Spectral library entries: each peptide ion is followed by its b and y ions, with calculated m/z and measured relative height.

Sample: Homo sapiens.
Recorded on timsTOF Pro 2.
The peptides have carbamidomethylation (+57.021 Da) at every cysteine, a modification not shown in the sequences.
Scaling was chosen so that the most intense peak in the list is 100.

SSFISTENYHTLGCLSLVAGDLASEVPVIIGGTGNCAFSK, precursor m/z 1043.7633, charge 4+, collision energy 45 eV
322.14 : 27 [b3]
381.21 : 40 [y3]
435.22 : 21 [b4]
499.72 : 66 [y10 2+]
522.26 : 38 [b5]
612.28 : 26 [y5]
612.81 : 45 [y12 2+]
710.87 : 35 [y14 2+]
726.32 : 18 [y6]
752.35 : 21 [b7]
783.35 : 28 [y7]
799.35 : 63 [b14 2+]
855.89 : 68 [b15 2+]
866.39 : 24 [b8]
868.44 : 55 [y17 2+]
884.39 : 35 [y8]
899.41 : 38 [b16 2+]
903.96 : 62 [y18 2+]
941.41 : 100 [y9]
955.95 : 41 [b17 2+]
998.44 : 62 [y10]
1005.49 : 28 [b18 2+]
1029.45 : 54 [b9]
1041.00 : 55 [b19 2+]
1111.52 : 24 [y11]
1127.03 : 30 [b21 2+]
1131.58 : 33 [y23 2+]
1166.51 : 21 [b10]
1219.09 : 41 [b23 2+]
1262.60 : 36 [b24 2+]
1327.13 : 35 [b25 2+]
1380.64 : 41 [b12]
1396.70 : 25 [y28 2+]
1420.73 : 29 [y14]
1519.79 : 4 [y15]
1597.70 : 10 [b14]

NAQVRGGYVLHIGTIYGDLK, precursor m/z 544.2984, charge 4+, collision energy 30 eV
260.20 : 80 [y2]
375.22 : 100 [y3]
432.25 : 41 [y4]
433.73 : 50 [y8 2+]
529.79 : 78 [b10 2+]
558.81 : 91 [y10 2+]
595.31 : 54 [y5]
598.32 : 100 [b11 2+]
615.35 : 71 [y11 2+]
683.37 : 47 [b13 2+]
708.39 : 32 [y6]
809.44 : 55 [y7]
866.46 : 90 [y8]
871.97 : 63 [b16 2+]
979.55 : 22 [y9]
1014.54 : 8 [b19 2+]
1058.57 : 32 [b10]
1116.60 : 30 [y10]

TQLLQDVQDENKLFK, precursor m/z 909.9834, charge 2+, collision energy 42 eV
294.18 : 100 [y2]
343.20 : 87 [b3]
407.27 : 79 [y3]
456.28 : 87 [b4]
584.34 : 74 [b5]
649.40 : 82 [y5]
699.37 : 84 [b6]
778.45 : 56 [y6]
798.44 : 81 [b7]
926.49 : 53 [b8]
1021.53 : 43 [y8]
1120.60 : 22 [y9]
1235.63 : 96 [y10]
1363.69 : 79 [y11]
1412.70 : 53 [b12]
1476.77 : 47 [y12]
1589.85 : 64 [y13]

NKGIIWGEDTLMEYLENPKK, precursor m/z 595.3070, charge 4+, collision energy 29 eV
275.21 : 43 [y2]
300.17 : 41 [b3]
356.71 : 70 [b6 2+]
372.26 : 43 [y3]
413.25 : 31 [b4]
486.30 : 41 [y4]
510.77 : 32 [y8 2+]
526.33 : 100 [b5]
557.78 : 32 [b10 2+]
576.29 : 41 [y9 2+]
615.35 : 40 [y5]
632.83 : 35 [y10 2+]
683.36 : 28 [y11 2+]
712.41 : 49 [b6]
728.43 : 31 [y6]
740.87 : 43 [y12 2+]
744.36 : 48 [b13 2+]
769.44 : 36 [b7]
833.90 : 34 [y14 2+]
891.49 : 19 [y7]
898.48 : 3 [b8]
926.94 : 23 [y15 2+]
1020.54 : 20 [y8]
1114.55 : 19 [b10]
1151.58 : 16 [y9]
1264.66 : 25 [y10]
1365.71 : 13 [y11]

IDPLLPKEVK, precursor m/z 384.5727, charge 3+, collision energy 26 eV
246.18 : 36 [y2]
326.17 : 36 [b3]
375.22 : 100 [y3]
462.30 : 73 [y8 2+]
503.32 : 63 [y4]
600.37 : 41 [y5]
713.46 : 65 [y6]
777.49 : 52 [b7]
826.54 : 45 [y7]

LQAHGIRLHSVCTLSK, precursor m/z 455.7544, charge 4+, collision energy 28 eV
234.14 : 49 [y2]
347.23 : 68 [y3]
448.28 : 77 [y4]
557.32 : 100 [b10 2+]
608.31 : 72 [y5]
685.88 : 39 [y12 2+]
686.87 : 88 [b12 2+]
707.38 : 46 [y6]
754.41 : 80 [y13 2+]
776.45 : 31 [b7]
789.93 : 94 [y14 2+]
794.41 : 7 [y7]

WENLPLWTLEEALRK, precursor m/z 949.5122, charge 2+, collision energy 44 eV
316.13 : 51 [b2]
430.17 : 100 [b3]
543.26 : 22 [b4]
616.38 : 25 [y5]
753.39 : 33 [b6]
858.50 : 11 [y7]
959.55 : 36 [y8]
1040.52 : 34 [b8]
1145.63 : 15 [y9]
1258.72 : 9 [y10]
1355.77 : 24 [y11]

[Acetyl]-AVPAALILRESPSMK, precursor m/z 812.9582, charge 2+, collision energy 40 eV
365.19 : 93 [y3]
452.25 : 54 [b5]
462.24 : 100 [y4]
549.27 : 24 [y5]
565.33 : 52 [b6]
678.31 : 59 [y6]
678.42 : 69 [b7]
834.41 : 63 [y7]
947.50 : 63 [y8]
947.60 : 44 [b9]
1060.58 : 28 [y9]
1163.68 : 40 [b11]
1173.67 : 43 [y10]
1244.70 : 60 [y11]
1412.79 : 47 [y13]

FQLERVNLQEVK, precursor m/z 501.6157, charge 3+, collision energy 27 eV
276.13 : 47 [b2]
375.22 : 36 [y3]
444.24 : 5 [b7 2+]
503.28 : 74 [y4]
557.81 : 69 [y9 2+]
614.36 : 100 [y10 2+]
629.33 : 62 [b10 2+]
674.36 : 39 [b5]
678.39 : 59 [y11 2+]
678.87 : 41 [b11 2+]
730.41 : 41 [y6]
829.48 : 43 [y7]
1000.56 : 30 [b8]

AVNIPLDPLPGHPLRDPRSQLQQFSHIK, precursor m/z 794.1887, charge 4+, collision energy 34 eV
285.16 : 66 [b3]
398.24 : 45 [b4]
495.29 : 34 [b5]
723.40 : 31 [b7]
734.90 : 100 [y12 2+]
853.47 : 24 [b16 2+]

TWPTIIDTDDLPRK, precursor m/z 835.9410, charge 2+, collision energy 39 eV
288.13 : 100 [b2]
513.35 : 59 [y4]
599.32 : 73 [b5]
712.40 : 22 [b6]
827.43 : 98 [b7]
844.45 : 32 [y7]
959.48 : 21 [y8]
1072.56 : 26 [y9]

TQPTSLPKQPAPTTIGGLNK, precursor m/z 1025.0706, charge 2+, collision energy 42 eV
488.28 : 87 [y5]
900.51 : 33 [y9]
981.54 : 100 [b9]
1068.60 : 98 [y11]
1421.81 : 45 [y14]

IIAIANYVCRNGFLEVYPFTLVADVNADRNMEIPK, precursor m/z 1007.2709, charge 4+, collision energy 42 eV
227.18 : 77 [b2]
244.17 : 48 [y2]
298.21 : 60 [b3]
357.25 : 72 [y3]
411.30 : 40 [b4]
482.33 : 44 [b5]
587.82 : 62 [b10 2+]
596.38 : 64 [b6]
617.33 : 42 [y5]
643.83 : 89 [y11 2+]
701.34 : 49 [y12 2+]
759.44 : 36 [b7]
786.40 : 61 [y14 2+]
858.51 : 56 [b8]
887.48 : 38 [y7]
893.46 : 44 [y16 2+]
967.00 : 63 [y17 2+]
1002.50 : 31 [y8]
1015.52 : 95 [y18 2+]
1097.05 : 31 [y19 2+]
1146.59 : 100 [y20 2+]
1171.60 : 34 [b20 2+]
1211.11 : 7 [y21 2+]
1267.65 : 55 [y22 2+]
1286.65 : 68 [y11]
1288.68 : 54 [b11]
1341.19 : 32 [y23 2+]
1345.70 : 35 [b12]
1370.71 : 56 [b24 2+]